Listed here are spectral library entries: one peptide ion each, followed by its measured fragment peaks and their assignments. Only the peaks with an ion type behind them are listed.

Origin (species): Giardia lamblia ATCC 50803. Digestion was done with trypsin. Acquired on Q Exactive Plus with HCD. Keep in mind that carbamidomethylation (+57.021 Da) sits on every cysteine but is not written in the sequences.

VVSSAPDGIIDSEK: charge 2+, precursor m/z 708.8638
(129.102,67) y1-H2O;(171.149,981) a2;(187.107,68) int VS
(199.144,564) b2;(270.108,88) int PDG;(286.175,96) b3
(341.145,86) int APDG;(345.176,145) y3-H2O;(355.197,161) b4-H2O
(426.237,132) b5-H2O;(478.210,120) y4;(487.246,257) y9^2+
(591.299,158) y5;(611.303,93) int PDGIID;(761.402,236) y7
(973.483,999) y9;(1044.521,144) y10;(1131.550,119) y11
(1218.586,544) y12
Confidence in the match: secure, 99%

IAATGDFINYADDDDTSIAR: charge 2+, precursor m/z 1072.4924
(157.133,69) a2;(175.119,738) y1;(185.128,212) b2
(246.155,118) y2;(256.166,133) b3;(274.103,101) int TGD
(345.140,113) int ATGD;(421.171,67) int TGDF;(446.271,69) y4
(511.251,96) b6-H2O;(529.259,78) b6;(547.320,231) y5
(648.336,94) a7;(658.319,178) b7-H2O;(662.346,171) y6
(676.330,178) b7;(771.404,76) b8-H2O;(777.372,158) y7
(892.400,218) y8;(1007.427,356) y9;(1078.463,681) y10
(1241.528,494) y11;(1338.547,122) y12-NH3;(1355.570,999) y12
(1468.656,408) y13;(1615.726,206) y14;(1730.739,96) y15
(1787.770,190) y16
Confidence in the match: secure, 99%

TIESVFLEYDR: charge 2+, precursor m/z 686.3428
(102.055,76) imm. E;(120.081,186) imm. F;(136.076,227) imm. Y
(175.119,357) y1;(187.144,999) a2;(215.139,349) b2
(217.082,95) int ES;(330.165,99) int IES;(413.205,73) b4-H2O
(429.234,76) int IESV;(453.208,73) y3;(582.253,102) y4
(695.334,121) y5;(842.403,340) y6;(941.474,105) y7
(1028.504,195) y8;(1157.546,402) y9
Confidence in the match: secure, 99%